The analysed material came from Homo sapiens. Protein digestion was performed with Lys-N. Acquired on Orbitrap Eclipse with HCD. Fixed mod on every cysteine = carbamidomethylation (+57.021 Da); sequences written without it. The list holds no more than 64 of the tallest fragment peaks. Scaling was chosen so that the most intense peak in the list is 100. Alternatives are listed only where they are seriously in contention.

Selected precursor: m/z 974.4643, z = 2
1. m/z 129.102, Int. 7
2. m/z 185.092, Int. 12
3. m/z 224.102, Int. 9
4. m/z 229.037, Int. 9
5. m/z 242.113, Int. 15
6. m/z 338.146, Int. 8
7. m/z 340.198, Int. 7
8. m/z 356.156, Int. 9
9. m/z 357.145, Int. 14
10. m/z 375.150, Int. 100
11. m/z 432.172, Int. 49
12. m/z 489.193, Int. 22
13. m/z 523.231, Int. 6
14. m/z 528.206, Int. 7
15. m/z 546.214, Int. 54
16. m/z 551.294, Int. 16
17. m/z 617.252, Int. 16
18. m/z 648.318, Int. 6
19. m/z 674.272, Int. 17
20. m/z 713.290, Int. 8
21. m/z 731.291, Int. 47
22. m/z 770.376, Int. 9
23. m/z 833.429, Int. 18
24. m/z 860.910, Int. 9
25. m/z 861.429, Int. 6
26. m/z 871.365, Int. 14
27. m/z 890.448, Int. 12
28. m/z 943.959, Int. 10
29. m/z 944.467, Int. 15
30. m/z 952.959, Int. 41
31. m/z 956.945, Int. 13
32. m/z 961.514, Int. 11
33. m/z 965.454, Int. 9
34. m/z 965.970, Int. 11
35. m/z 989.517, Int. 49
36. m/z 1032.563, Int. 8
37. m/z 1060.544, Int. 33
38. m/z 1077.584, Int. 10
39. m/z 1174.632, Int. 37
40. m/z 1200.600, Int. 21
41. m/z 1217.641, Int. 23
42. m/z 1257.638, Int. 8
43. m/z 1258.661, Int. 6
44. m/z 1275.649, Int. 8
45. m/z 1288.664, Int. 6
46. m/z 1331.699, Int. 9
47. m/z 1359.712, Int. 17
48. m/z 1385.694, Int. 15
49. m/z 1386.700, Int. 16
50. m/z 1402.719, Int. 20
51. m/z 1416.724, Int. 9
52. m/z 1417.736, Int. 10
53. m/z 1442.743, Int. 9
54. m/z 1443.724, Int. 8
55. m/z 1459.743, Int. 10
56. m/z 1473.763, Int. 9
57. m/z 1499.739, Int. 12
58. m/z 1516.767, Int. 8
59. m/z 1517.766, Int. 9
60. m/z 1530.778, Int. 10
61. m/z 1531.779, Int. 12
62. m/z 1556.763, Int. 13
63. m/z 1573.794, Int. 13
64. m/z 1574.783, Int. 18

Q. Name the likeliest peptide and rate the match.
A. KGPGPGGPGGAGVAR(cit)GGAGGGPSGD [90%]

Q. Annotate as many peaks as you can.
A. 185.092 (internal PS); 224.102 (internal GPS-H2O); 242.113 (internal GPS); 340.198 (b4); 357.145 (y4-H2O); 375.150 (y4); 432.172 (y5); 489.193 (y6); 528.206 (y7-H2O); 546.214 (y7); 551.294 (b7); 617.252 (y8); 674.272 (y9); 713.290 (y10-H2O); 731.291 (y10); 833.429 (b11); 871.365 (y11-NH3); 890.448 (b12); 965.454 (precursor-H2O^2+); 989.517 (b13); 1032.563 (a14); 1060.544 (b14); 1200.600 (b15-NH3); 1217.641 (b15); 1257.638 (b16-NH3); 1331.699 (b17); 1385.694 (b18-NH3); 1386.700 (b18-NH3 isotope); 1402.719 (b18); 1459.743 (b19); 1499.739 (b20-NH3); 1516.767 (b20); 1517.766 (b20 isotope); 1556.763 (b21-NH3); 1573.794 (b21)

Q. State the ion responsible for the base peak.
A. mz=375.150; ion=y4; description=the last 4 residues (PSGD), charge 1+